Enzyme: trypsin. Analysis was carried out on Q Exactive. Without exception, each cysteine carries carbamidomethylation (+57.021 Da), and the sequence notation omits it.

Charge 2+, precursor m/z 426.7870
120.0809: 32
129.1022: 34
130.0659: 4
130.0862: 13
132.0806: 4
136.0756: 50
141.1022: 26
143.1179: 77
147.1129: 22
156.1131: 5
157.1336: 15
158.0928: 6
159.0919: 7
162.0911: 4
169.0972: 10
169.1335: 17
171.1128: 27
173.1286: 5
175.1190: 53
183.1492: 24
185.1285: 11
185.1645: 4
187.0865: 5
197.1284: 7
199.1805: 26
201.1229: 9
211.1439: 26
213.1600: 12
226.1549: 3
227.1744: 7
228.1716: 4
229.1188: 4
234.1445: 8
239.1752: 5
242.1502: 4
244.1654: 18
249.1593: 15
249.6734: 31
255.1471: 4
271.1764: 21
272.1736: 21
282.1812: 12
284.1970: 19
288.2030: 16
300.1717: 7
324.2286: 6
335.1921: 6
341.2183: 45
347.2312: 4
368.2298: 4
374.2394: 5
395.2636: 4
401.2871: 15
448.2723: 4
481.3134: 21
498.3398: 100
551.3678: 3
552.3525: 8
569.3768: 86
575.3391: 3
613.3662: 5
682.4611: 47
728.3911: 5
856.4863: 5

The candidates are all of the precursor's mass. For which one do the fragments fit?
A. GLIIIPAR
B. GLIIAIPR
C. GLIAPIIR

Choice C, GLIAPIIR. The b and y ions that match come to 5 for A, 6 for B and 9 for C.

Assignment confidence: near certain
Labelled peaks:
175.12	y1
288.20	y2
401.29	y3
498.34	y4
249.67	y4(2+)
569.38	y5
682.46	y6
171.11	b2
284.20	b3
158.09	y1-17
271.18	y2-17
481.31	y4-17
552.35	y5-17
143.12	a2
141.10	AP-28 internal
157.13	IA-28 internal
169.10	AP internal
183.15	PI-28 internal
185.13	IA internal
199.18	LI-28 internal
211.14	PI internal
227.17	LI internal
282.18	IAP internal
324.23	PII internal
395.26	LIAP internal